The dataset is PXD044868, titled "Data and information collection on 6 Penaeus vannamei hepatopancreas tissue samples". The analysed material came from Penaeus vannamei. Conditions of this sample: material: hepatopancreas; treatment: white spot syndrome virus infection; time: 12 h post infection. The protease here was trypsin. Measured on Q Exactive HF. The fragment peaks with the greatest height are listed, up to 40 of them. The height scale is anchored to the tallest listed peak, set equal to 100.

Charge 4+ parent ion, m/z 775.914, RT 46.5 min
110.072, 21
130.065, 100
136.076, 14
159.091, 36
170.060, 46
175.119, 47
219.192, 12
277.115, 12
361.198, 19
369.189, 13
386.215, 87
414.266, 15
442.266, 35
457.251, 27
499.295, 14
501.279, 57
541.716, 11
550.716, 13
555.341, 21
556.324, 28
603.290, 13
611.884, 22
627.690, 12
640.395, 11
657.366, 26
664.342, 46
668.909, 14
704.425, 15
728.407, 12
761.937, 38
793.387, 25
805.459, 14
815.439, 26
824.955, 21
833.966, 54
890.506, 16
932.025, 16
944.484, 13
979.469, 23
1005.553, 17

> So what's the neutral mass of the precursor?
3099.627 Da, i.e. (m/z − 1.00728) × 4.

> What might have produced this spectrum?
[iTRAQ8plex]-K[iTRAQ8plex]TEAALGGADSGLTEFESATGIPNR
Assignment confidence: confident

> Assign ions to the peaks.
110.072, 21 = n/a
130.065, 100 = n/a
136.076, 14 = n/a
159.091, 36 = n/a
170.060, 46 = n/a
175.119, 47 = y1
219.192, 12 = n/a
277.115, 12 = n/a
361.198, 19 = n/a
369.189, 13 = y3-NH3
386.215, 87 = y3
414.266, 15 = n/a
442.266, 35 = n/a
457.251, 27 = n/a
499.295, 14 = y4
501.279, 57 = n/a
541.716, 11 = n/a
550.716, 13 = n/a
555.341, 21 = b5 2+
556.324, 28 = y5
603.290, 13 = n/a
611.884, 22 = b6 2+
627.690, 12 = n/a
640.395, 11 = b7 2+
657.366, 26 = y6
664.342, 46 = n/a
668.909, 14 = b8 2+
704.425, 15 = b9 2+
728.407, 12 = y7
761.937, 38 = b10 2+
793.387, 25 = n/a
805.459, 14 = b11 2+
815.439, 26 = y8
824.955, 21 = b12-H2O 2+
833.966, 54 = b12 2+
890.506, 16 = b13 2+
932.025, 16 = b14-H2O 2+
944.484, 13 = y9
979.469, 23 = n/a
1005.553, 17 = b15 2+

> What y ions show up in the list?
y1, y3, y4, y5, y6, y7, y8 and y9.

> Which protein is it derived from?
Hemocyanin V4 (A0A0G2YAK1), residues 565 to 589; the same sequence is also encoded elsewhere (other genes: 5).

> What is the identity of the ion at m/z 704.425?
The peak at m/z 704.425 is the ion b9 2+, which here means the first 9 residues (KTEAALGGA), charge 2+.

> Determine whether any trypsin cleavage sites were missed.
1, on the C-terminal side of K1.